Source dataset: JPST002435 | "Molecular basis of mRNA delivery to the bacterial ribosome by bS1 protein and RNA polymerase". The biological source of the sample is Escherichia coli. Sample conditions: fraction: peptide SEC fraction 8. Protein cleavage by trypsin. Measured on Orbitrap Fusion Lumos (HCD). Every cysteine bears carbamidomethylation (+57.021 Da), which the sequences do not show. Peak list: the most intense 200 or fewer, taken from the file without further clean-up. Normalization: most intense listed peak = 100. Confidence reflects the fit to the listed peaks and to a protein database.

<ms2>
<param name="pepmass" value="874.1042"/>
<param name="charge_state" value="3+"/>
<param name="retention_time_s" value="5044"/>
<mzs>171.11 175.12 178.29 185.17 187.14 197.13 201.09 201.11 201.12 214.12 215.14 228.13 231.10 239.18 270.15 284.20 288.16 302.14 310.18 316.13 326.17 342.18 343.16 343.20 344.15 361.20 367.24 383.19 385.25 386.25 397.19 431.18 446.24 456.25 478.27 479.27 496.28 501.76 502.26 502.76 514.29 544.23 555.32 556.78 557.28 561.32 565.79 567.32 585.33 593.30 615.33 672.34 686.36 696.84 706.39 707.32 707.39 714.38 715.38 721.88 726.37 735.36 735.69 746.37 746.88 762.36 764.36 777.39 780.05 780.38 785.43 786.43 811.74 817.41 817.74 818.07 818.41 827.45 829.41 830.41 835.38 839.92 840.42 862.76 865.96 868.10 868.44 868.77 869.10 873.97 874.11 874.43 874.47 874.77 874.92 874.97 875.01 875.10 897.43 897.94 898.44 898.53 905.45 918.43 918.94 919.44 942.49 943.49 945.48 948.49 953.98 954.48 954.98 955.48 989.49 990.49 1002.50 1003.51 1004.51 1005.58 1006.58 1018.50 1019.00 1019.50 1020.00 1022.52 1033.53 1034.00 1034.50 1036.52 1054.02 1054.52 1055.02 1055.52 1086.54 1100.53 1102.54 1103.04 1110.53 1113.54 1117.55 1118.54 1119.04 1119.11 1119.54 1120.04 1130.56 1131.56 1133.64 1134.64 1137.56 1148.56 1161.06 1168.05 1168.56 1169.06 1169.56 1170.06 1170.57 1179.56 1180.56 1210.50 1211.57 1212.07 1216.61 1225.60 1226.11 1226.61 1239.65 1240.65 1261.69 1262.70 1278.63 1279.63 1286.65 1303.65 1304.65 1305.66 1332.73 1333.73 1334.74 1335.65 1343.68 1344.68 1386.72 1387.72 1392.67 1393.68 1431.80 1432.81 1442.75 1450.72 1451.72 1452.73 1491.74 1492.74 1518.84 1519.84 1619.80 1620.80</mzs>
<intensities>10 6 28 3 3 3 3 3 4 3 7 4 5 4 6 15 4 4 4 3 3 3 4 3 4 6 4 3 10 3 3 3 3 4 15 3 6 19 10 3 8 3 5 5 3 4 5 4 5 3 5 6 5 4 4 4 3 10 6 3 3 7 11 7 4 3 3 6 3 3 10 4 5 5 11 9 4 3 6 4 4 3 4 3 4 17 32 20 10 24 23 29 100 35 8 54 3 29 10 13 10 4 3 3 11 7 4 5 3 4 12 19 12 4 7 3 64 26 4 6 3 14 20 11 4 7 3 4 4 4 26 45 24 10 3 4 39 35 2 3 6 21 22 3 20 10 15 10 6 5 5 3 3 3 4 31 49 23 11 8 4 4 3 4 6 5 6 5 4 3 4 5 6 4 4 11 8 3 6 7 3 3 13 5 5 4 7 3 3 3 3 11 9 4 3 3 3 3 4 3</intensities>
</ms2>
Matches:
  GLLTEAELDDIFSVQNLM[+15.9949]HPAYK, probability 99%
Mods: oxidation on M18; Calculated mass: 2619.2891 Da; Precursor mass error: +0.7 ppm; Cleavages seen: 17 of 22; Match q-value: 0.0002
Annotation: y2 +YK 310.18, y4 +PA 478.27, y5 +H 615.33, y6 +M[+15.9949] 762.36, y8 +NL 989.49, y9 +Q 1117.55, y10 +V 1216.61, y11 +S 1303.65, y12 +F 1450.72, y14++ +DI 839.92, y15++ +D 897.43, y16++ +L 953.98, y17++ +E 1018.50, y18++ +A 1054.02, y19++ +E 1118.54, y20++ +T 1169.06, y21++ +L 1225.60, y21+++ 817.41, b2 +GL 171.11, b3 +L 284.20, b4 +T 385.25, b5 +E 514.29, b6 +A 585.33, b8 +EL 827.45, b9 +D 942.49, y9-NH3 1100.53, y11-CH4SO 1239.65, y12-CH4SO 1386.72, y19-CH4SO++ 1086.54, b4-H2O 367.24, b5-H2O 496.28, b6-H2O 567.32, precursor-H2O+++ 868.10, precursor-NH3+++ 868.44, precursor+++ 874.11, internal-TEA 302.14, internal-VQN 342.18, internal-LDD 344.15, internal-TEAE 431.18, b4 iso1 386.25, y4 iso1 479.27, y21+++ iso1 817.74, y21+++ iso2 818.07, y21+++ iso3 818.41, y14++ iso1 840.42, precursor-NH3+++ iso1 868.77, precursor-NH3+++ iso2 869.10, precursor+++ iso1 874.43, precursor+++ iso2 874.77, y15++ iso1 897.94, y15++ iso2 898.44, y16++ iso1 954.48, y16++ iso2 954.98, y16++ iso3 955.48, y8 iso1 990.49, y17++ iso1 1019.00, y17++ iso2 1019.50, y17++ iso3 1020.00, y18++ iso1 1054.52, y18++ iso2 1055.02, y18++ iso3 1055.52, y19++ iso1 1119.04, y19++ iso2 1119.54, y19++ iso3 1120.04, y20++ iso1 1169.56, y20++ iso2 1170.06, y20++ iso3 1170.57, y21++ iso1 1226.11, y21++ iso2 1226.61, y11-CH4SO iso1 1240.65, y11 iso1 1304.65, y11 iso2 1305.66, y12-CH4SO iso1 1387.72, y12 iso1 1451.72, y12 iso2 1452.73